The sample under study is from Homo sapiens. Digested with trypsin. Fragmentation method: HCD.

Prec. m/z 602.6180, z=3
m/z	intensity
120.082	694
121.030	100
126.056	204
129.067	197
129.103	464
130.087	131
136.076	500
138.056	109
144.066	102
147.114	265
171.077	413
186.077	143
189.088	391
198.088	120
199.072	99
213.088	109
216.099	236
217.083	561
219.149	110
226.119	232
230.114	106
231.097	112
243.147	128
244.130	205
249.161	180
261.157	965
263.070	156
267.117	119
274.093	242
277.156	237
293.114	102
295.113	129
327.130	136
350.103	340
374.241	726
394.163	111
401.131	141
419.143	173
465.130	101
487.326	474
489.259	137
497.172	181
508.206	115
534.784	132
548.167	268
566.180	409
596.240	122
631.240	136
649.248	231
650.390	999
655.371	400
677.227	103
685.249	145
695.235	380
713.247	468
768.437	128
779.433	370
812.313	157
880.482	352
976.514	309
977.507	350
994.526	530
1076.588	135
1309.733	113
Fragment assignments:
y1: 147.11
y2: 261.16
y3: 374.24
y4: 487.33
y5: 650.39
y6: 779.43
y7: 880.48
y8: 994.53
b2: 217.08
b4: 419.14
b5: 566.18
b6: 713.25
b7: 812.31
y1-H2O: 129.10
y1-NH3: 130.09
y2-H2O: 243.15
y2-NH3: 244.13
y8-H2O: 976.51
y8-NH3: 977.51
b2-H2O: 199.07
b4-H2O: 401.13
b5-H2O: 548.17
b6-CH4SO: 649.25
b6-H2O: 695.24
a2: 189.09
a6: 685.25
int(NT-H2O): 198.09
int(TE-H2O): 213.09
int(NT): 216.10
int(TE): 231.10
int(YL-CO): 249.16
int(DM[Oxidation]): 263.07
int(M[Oxidation]F-CO): 267.12
int(YL): 277.16
int(EY): 293.11
int(M[Oxidation]F): 295.11
int(SDM[Oxidation]): 350.10
int(TEY): 394.16
int(DSDM[Oxidation]): 465.13
int(SDM[Oxidation]F): 497.17
int(NTEY): 508.21
imm F: 120.08
imm Y: 136.08
Peptide: TDSDM[Oxidation]FVNTEYLINK
Probability correct: 99%
Mods: oxidation on M5; Formula: C78H120N18O29S; Protein match: Beta-1,3-galactosyltransferase 2 (B3GALT2, O43825); Position in protein: 251-265; Measured neutral mass: 1804.832 Da